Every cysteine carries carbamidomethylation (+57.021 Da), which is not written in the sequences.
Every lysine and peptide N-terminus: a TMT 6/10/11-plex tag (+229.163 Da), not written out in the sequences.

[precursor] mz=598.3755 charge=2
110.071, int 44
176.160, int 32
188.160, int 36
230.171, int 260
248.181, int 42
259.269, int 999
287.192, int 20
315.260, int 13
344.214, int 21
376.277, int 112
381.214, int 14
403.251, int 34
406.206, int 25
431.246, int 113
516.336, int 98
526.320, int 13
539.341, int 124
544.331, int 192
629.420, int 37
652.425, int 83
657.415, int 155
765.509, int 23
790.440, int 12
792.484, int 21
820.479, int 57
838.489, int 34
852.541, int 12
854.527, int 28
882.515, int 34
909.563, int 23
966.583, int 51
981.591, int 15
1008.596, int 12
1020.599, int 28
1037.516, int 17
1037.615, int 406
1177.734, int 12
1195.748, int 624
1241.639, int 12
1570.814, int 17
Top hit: GGSIIYK
Conf.: confident
Other contenders: none found
Elemental formula: C50[13C]8H96N10[15N]2O14 | Theoretical neutral mass: 1194.7378 Da | Protein: Iron(3+)-hydroxamate-binding protein FhuD (fhuD, P37580) | Residues: 212-218
Annotation:
ion	m/z
whole tag	230.171
b1	287.192
b2	344.214
y1	376.277
a3	403.251
b3	431.246
a4	516.336
b4-H2O	526.320
y2	539.341
b4	544.331
a5	629.420
y3	652.425
b5	657.415
y4	765.509
a6	792.484
b6	820.479
y5	852.541
y6	909.563
precursor	1195.748

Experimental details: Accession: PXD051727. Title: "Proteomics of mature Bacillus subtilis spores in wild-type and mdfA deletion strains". Organism of origin: Bacillus subtilis PY79. Sample details: strain: PY79; material: mature spores; extract: high pH reversed-phase peptide fraction; fraction: 5. The enzyme used for digestion was trypsin. The spectra were recorded on Orbitrap Fusion.